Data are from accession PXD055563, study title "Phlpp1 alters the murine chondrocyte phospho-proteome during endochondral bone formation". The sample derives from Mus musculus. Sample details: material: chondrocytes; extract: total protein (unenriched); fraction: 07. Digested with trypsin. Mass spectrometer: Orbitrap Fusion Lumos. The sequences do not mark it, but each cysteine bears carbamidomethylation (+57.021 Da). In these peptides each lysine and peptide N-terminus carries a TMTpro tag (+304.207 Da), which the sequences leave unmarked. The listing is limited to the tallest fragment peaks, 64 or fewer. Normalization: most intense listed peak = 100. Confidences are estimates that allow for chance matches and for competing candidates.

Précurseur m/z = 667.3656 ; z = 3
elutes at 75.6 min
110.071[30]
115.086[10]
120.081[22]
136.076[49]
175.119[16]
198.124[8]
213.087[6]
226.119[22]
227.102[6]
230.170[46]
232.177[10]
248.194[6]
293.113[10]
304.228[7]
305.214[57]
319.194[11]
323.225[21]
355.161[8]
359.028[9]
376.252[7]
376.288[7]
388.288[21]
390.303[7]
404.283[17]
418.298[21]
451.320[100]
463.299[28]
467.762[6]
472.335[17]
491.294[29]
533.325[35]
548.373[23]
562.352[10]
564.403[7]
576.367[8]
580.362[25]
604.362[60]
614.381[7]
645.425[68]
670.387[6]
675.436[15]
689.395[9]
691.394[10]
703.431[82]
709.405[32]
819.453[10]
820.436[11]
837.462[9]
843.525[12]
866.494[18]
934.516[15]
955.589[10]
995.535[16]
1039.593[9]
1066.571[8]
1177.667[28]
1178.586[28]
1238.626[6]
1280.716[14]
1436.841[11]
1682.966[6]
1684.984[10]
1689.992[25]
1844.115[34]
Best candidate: IDAVYEAPQEEK
Chance of being right: 99%
Alternatives: none
Error: -0.5 ppm
Explained intensity: 51%
Cleavages seen: 11 of 11
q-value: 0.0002
Protein: 72 kDa type IV collagenase (Mmp2, P33434)
Residues: 522-533
Species: Mus musculus
Assignments:
- 136.076: imm Y
- 198.124: int PQ-CO
- 226.119: int PQ
- 293.113: int YE
- 305.214: intact tag
- 355.161: int PQE
- 390.303: a1
- 418.298: b1
- 451.320: y1
- 467.762: y5++
- 533.325: b2
- 562.352: y2-H2O
- 576.367: a3
- 580.362: y2
- 604.362: b3
- 675.436: a4
- 691.394: y3-H2O
- 703.431: b4
- 709.405: y3
- 819.453: y4-H2O
- 820.436: y4-NH3
- 837.462: y4
- 866.494: b5
- 934.516: y5
- 995.535: b6
- 1066.571: b7